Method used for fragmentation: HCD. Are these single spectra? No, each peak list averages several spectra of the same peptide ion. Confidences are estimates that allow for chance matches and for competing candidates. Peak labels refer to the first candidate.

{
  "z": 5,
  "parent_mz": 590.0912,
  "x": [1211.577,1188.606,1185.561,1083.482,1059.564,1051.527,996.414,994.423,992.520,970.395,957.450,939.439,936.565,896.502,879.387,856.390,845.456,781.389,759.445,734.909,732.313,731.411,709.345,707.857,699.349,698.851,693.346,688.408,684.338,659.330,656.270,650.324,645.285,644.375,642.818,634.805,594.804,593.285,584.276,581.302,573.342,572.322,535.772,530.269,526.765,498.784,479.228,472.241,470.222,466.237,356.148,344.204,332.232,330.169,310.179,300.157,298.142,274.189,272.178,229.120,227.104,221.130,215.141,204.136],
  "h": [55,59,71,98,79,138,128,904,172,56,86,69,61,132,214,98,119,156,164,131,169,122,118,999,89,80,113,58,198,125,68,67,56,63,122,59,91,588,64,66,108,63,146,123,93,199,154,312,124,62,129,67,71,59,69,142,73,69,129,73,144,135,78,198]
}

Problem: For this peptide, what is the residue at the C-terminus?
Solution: K, lysine.

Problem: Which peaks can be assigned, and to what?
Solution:
y2 +GK	204.136
y3 +K	332.232
y6 +ENL	688.408
y7 +A	759.445
y8 +H	896.502
y9 +Y	1059.564
y10 +E	1188.606
y10(2+)	594.804
y11(2+) +E	659.330
y12(2+) +P	707.857
y12(3+)	472.241
y13(2+) +F	781.389
b8	856.390
b9 +T	957.450
b9(2+)	479.228
b10(2+) +I	535.772
b11 +D	1185.561
b11(2+)	593.285
b12(2+) +V	642.818
b13(2+) +T	693.346
y11-H2O(2+)	650.324
y12-H2O(2+)	698.851
y12-NH3(2+)	699.349
b9-H2O	939.439
b9-H2O(2+)	470.222
b10-H2O(2+)	526.765
b11-H2O(2+)	584.276
int(TI)	215.141
int(PE)	227.104
int(ID)	229.120
int(TID)	330.169
int(PEE)	356.148
int(PEEYH)	656.270

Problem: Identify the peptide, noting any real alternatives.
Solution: GHKAGEEFTIDVTFPEEYHAENLKGK
Chance of being right: 0.99

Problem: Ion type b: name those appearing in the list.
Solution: b8, b9, b10, b11, b12 and b13.

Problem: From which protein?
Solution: Trigger factor (tig, P0A850), residues 204 to 229.

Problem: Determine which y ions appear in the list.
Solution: y2, y3, y6, y7, y8, y9, y10, y11, y12 and y13.

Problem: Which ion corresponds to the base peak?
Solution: At m/z 707.857: y12(2+), corresponding to the last 12 residues (PEEYHAENLKGK), charge 2+.